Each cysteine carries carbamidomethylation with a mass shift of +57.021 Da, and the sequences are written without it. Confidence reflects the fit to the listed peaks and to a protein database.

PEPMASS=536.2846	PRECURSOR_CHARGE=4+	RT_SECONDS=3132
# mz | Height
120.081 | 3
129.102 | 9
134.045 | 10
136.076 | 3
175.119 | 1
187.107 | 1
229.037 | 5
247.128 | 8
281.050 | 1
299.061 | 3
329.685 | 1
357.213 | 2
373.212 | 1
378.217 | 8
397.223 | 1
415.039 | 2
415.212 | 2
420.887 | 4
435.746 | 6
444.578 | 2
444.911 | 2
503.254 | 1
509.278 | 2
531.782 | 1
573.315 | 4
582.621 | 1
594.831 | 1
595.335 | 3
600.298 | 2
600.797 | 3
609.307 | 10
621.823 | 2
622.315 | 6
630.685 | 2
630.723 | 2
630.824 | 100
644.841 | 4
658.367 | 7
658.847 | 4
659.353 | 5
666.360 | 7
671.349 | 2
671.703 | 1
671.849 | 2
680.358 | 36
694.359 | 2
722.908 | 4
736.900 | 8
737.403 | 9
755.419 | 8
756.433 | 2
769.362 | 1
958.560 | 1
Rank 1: KNMQTSGRLSNVAPPCILR
Probability: 0.90
Molecular formula: C89H156N30O27S2; Calculated monoisotopic mass: 2141.1198 Da; Precursor mass error: -4.9 ppm; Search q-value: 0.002; Protein: Microtubule-associated protein RP/EB family member 3 (MAPRE3, Q9UPY8); Organism: Homo sapiens; Neutral mass: 2141.109 Da
Peak identities:
175.119  y1
329.685  y5²⁺
378.217  y6²⁺
531.782  prec-H2O⁴⁺
600.298  b11-H2O²⁺
600.797  b11-NH3²⁺
609.307  b11²⁺
658.367  y5
658.847  b12²⁺
659.353  b12²⁺ iso1
694.359  b13²⁺
755.419  y6

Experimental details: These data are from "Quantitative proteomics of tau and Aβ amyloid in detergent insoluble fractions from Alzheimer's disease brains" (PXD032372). organism=Homo sapiens. Proteolysis was carried out with Lys-N. Precursors were fragmented using HCD; instrument: Orbitrap Eclipse.